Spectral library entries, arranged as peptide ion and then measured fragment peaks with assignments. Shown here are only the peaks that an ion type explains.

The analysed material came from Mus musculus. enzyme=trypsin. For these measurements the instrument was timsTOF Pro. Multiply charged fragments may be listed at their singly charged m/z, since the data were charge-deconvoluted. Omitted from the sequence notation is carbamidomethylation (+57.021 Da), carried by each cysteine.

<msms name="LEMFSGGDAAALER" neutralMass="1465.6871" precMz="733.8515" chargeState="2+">
<moz>215.139 243.132 366.149 471.261 488.278 559.318 608.270 630.356 745.377 802.408 859.426 928.458 946.459 1076.491 1093.530 1224.576</moz>
<height>4 20 3 3 4 17 4 25 21 24 83 3 100 3 54 14</height>
<assignment>"a2" "b2" "int(MFS)" "y4-NH3" "y4" "y5" "b5" "y6" "y7" "y8" "y9" "y10-H2O" "y10" "y11-NH3" "y11" "y12"</assignment>
</msms>
Chance of being right: 99%

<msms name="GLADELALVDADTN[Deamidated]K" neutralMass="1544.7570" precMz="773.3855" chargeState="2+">
<moz>300.153 316.115 357.174 429.194 458.223 468.205 478.215 486.222 549.249 571.304 581.288 599.302 642.345 652.322 664.277 670.337 783.419 876.427 947.468 1189.589 1375.657</moz>
<height>7 8 8 13 5 14 8 11 23 13 11 10 5 7 56 23 5 68 100 6 5</height>
<assignment>"int(LAD)" "int(ADE)" "b4" "int(LADE)" "a5" "b5-H2O" "y4" "b5" "y5" "a6" "b6-H2O" "b6" "a7" "b7-H2O" "y6" "b7" "b8" "y8" "y9" "y11" "y13"</assignment>
</msms>
Chance of being right: 95%